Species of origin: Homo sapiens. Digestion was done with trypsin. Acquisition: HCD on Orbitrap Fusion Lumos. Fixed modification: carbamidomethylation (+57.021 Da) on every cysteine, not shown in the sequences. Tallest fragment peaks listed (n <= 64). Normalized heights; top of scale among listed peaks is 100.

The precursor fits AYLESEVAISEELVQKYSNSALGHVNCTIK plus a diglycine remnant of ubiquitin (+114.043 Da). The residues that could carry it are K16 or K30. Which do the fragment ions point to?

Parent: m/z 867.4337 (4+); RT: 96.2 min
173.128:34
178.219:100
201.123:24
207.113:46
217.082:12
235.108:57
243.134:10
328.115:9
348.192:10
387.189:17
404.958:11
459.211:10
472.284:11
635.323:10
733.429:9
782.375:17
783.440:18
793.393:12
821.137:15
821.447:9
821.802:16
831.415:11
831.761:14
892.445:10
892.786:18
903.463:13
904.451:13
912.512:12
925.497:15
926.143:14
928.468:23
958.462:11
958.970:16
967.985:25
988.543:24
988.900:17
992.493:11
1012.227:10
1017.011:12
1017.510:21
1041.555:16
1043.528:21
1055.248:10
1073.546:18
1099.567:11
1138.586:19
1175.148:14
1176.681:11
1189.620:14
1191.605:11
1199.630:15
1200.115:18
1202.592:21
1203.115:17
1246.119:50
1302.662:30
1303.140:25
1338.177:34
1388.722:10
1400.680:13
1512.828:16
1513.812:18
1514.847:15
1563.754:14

Position of the modification: K16. Written out: AYLESEVAISEELVQK[GG]YSNSALGHVNCTIK. y14++ at 782.375, y8+ at 928.468 and y9+ at 1041.555: consistent with K16, not with K30.

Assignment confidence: very high
Assigned peaks: 235.11 b2+, 1246.12 y21++, 207.11 a2+, 1338.18 y23++, 1302.66 y22++, 928.47 y8+, 1017.51 y17++ iso1, 1202.59 y20++, 892.79 y23+++ iso1, 1073.55 y18++, 387.19 int SEVA, 782.38 y14++, 1041.56 y9+, 958.97 y16-NH3++, 1199.63 y11+, 1563.75 y14+, 1400.68 y13+, 903.46 y15++, 1017.01 y17++, 958.46 y16-H2O++, 459.21 int LESE, 635.32 y5+, 348.19 b3+, 892.45 y23+++